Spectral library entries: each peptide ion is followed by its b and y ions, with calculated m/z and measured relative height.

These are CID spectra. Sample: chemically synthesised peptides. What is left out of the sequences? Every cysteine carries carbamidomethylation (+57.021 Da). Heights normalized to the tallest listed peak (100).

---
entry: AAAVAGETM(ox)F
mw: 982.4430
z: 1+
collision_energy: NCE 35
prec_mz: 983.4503
ions:
  313.187: 4  # b4
  384.224: 2  # b5
  414.169: 12  # y3
  441.246: 2  # b6
  543.212: 6  # y4
  570.288: 29  # b7
  600.233: 35  # y5
  671.336: 100  # b8
  770.339: 34  # y7
  818.371: 68  # b9
  841.376: 25  # y8

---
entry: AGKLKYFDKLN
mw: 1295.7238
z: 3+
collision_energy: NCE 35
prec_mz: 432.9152
ions:
  129.066: 18  # b2
  133.061: 10  # y1
  187.624: 4  # y3(2+)
  245.137: 4  # y4(2+)
  246.145: 20  # y2
  249.674: 6  # b5(2+)
  257.161: 16  # b3
  318.671: 18  # y5(2+)
  331.205: 54  # b6(2+)
  370.245: 44  # b4
  374.240: 18  # y3
  400.203: 58  # y6(2+)
  404.739: 40  # b7(2+)
  462.253: 22  # b8(2+)
  464.250: 16  # y7(2+)
  489.267: 70  # y4
  498.340: 38  # b5
  520.792: 50  # y8(2+)
  526.300: 30  # b9(2+)
  582.842: 78  # b10(2+)
  584.840: 30  # y9(2+)
  613.351: 100  # y10(2+)
  636.335: 64  # y5
  661.403: 8  # b6
  799.398: 20  # y6
  808.472: 2  # b7
  923.499: 6  # b8

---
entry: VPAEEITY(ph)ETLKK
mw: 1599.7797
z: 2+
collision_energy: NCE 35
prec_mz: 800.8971
ions:
  275.208: 1  # y2
  388.292: 2  # y3
  397.208: 4  # b4
  489.340: 5  # y4
  526.251: 7  # b5
  538.275: 1  # y8(2+)
  602.797: 2  # y9(2+)
  618.382: 7  # y5
  639.335: 6  # b6
  667.318: 6  # y10(2+)
  702.837: 25  # y11(2+)
  727.844: 1  # b12(2+)
  740.383: 2  # b7
  751.363: 100  # y12(2+)
  861.412: 8  # y6
  962.459: 22  # y7
  983.412: 3  # b8
  1075.543: 16  # y8
  1112.455: 5  # b9
  1204.586: 7  # y9
  1213.502: 2  # b10
  1326.587: 5  # b11
  1333.629: 4  # y10
  1404.666: 8  # y11
  1454.681: 4  # b12

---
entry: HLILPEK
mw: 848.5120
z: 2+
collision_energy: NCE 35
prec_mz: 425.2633
ions:
  147.113: 11  # y1
  251.150: 70  # b2
  276.155: 2  # y2
  287.689: 2  # b5(2+)
  356.734: 1  # y6(2+)
  364.234: 12  # b3
  373.208: 32  # y3
  477.318: 29  # b4
  486.292: 15  # y4
  574.371: 3  # b5
  599.376: 100  # y5
  703.414: 38  # b6
  712.460: 40  # y6

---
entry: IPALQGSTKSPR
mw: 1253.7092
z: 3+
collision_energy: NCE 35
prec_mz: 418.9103
ions:
  211.144: 4  # b2
  359.204: 4  # y3
  430.733: 4  # y8(2+)
  487.299: 7  # y4
  522.793: 37  # y10(2+)
  523.324: 26  # b5
  571.320: 100  # y11(2+)

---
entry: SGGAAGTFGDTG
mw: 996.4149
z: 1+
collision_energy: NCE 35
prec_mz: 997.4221
ions:
  344.156: 2  # b5
  401.178: 2  # b6
  496.204: 17  # y5
  502.226: 11  # b7
  597.251: 18  # y6
  649.294: 28  # b8
  654.273: 42  # y7
  706.315: 8  # b9
  725.310: 47  # y8
  796.347: 12  # y9
  821.342: 96  # b10
  853.369: 24  # y10
  910.390: 1  # y11
  922.390: 100  # b11